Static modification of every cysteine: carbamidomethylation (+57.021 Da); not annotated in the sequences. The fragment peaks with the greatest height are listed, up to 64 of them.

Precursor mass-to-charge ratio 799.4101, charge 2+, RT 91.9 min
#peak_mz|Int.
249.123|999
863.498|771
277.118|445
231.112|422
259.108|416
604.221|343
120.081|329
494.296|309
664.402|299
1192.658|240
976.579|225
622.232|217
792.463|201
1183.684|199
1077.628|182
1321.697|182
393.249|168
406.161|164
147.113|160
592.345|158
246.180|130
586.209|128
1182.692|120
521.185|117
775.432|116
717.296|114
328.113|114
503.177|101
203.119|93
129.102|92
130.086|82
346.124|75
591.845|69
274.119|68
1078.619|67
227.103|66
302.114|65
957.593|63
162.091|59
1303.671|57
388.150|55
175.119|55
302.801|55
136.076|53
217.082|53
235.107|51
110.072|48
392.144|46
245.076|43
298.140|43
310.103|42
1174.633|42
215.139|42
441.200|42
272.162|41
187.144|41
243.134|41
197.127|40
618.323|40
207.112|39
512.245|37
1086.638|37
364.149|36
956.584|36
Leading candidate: [Acetyl]-SFEDTIAQGITFVK, likely, 80%
Precursor neutral mass: 1596.806 Da
Interpreted peaks: 120.08 -> Imm-F, 129.10 -> y1-H2O, 130.09 -> y1-NH3, 147.11 -> y1, 187.14 -> int(TI-CO), 197.13 -> int(TI-H2O), 215.14 -> int(TI), 217.08 -> int(DT), 245.08 -> int(ED), 246.18 -> y2, 249.12 -> a2, 259.11 -> b2-H2O, 272.16 -> int(GIT), 277.12 -> b2, 328.11 -> int(EDT-H2O), 346.12 -> int(EDT), 388.15 -> b3-H2O, 392.14 -> int(FED), 393.25 -> y3, 406.16 -> b3, 494.30 -> y4, 503.18 -> b4-H2O, 521.19 -> b4, 604.22 -> b5-H2O, 622.23 -> b5, 664.40 -> y6, 775.43 -> y7-NH3, 792.46 -> y7, 863.50 -> y8, 976.58 -> y9, 1077.63 -> y10, 1192.66 -> y11, 1321.70 -> y12

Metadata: Sample origin: Mus musculus. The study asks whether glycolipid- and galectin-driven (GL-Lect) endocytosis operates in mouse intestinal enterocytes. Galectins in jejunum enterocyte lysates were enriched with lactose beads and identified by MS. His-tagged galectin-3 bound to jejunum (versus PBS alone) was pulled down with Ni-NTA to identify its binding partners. Sample conditions: strain: C57BL/6; material: jejunum enterocytes. The digesting enzyme was trypsin. Spectra were acquired by HCD fragmentation.